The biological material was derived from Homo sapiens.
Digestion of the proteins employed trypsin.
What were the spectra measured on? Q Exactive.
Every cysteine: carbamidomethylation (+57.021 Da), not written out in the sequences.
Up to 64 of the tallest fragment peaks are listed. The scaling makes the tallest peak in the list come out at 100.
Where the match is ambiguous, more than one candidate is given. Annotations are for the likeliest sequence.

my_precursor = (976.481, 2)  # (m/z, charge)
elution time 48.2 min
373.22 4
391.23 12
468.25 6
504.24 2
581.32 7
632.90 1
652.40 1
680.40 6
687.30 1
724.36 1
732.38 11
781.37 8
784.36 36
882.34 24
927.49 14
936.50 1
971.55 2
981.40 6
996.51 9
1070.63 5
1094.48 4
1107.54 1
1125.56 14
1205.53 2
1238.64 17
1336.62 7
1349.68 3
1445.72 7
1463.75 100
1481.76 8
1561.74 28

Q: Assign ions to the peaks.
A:
504.24 → y4
882.34 → y7 +PNS(ph)
981.40 → y8 +V
1094.48 → y9 +I
1336.62 → y11 +LE
1561.74 → y13 +PQ
781.37 → y13^2+
391.23 → b3 +YKV
971.55 → b8
1070.63 → b9 +V
687.30 → y6-H3PO4
784.36 → y7-H3PO4
996.51 → y9-H3PO4
1125.56 → y10-H3PO4
1205.53 → y10-H2O
1238.64 → y11-H3PO4
1463.75 → y13-H3PO4
732.38 → y13-H3PO4^2+
373.22 → b3-H2O
927.49 → precursor-H3PO4^2+
468.25 → internal PQLE
680.40 → internal PQLEIV

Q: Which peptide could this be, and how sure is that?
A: YKVPQLEIVPNS(ph)AEER - 0.99

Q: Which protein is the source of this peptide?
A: Alpha-S1-casein (CSN1S1, P02662, Bos taurus), residues 119 to 134.

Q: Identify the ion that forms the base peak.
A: The ion at m/z 1463.75 is y13-H3PO4, corresponding to the last 13 residues (PQLEIVPNSAEER), charge 1+ after loss of phosphoric acid.